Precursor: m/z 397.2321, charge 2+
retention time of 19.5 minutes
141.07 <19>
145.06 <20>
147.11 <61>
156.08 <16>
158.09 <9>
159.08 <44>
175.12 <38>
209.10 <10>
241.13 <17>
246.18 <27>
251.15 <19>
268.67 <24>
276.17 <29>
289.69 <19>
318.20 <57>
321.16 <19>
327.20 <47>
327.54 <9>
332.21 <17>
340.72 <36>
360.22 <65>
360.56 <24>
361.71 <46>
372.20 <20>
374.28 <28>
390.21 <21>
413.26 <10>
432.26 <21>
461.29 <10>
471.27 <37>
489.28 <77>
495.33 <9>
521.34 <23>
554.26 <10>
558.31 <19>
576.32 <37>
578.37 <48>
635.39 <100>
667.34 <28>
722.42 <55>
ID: ASGGFKVK (confidence 0.99)
Mods: none
Formula: C36H60N10O10
Mass error: +0.3 ppm
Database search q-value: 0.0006
Source protein: 3-hydroxyacyl-CoA dehydrogenase NAD binding domain-containing protein (CRYL1, A0A3Q2LSP0)
Residues: 26-33
Residues whose order the peaks leave open: none
Peak annotations:
- b2-H2O, 141.07
- internal SG, 145.06
- y1, 147.11
- b2, 159.08
- y2, 246.18
- internal FK, 276.17
- y5^2, 289.69
- y6^2, 318.20
- y7^2, 361.71
- y3, 374.28
- internal GGFK, 390.21
- internal GFKV, 432.26
- y4, 521.34
- y5, 578.37
- y6, 635.39
- y7, 722.42

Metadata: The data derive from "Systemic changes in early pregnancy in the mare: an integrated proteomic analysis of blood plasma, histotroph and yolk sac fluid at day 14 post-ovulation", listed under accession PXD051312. Material from Equus caballus was analysed. Digestion was done with trypsin. Fragmentation technique: HCD.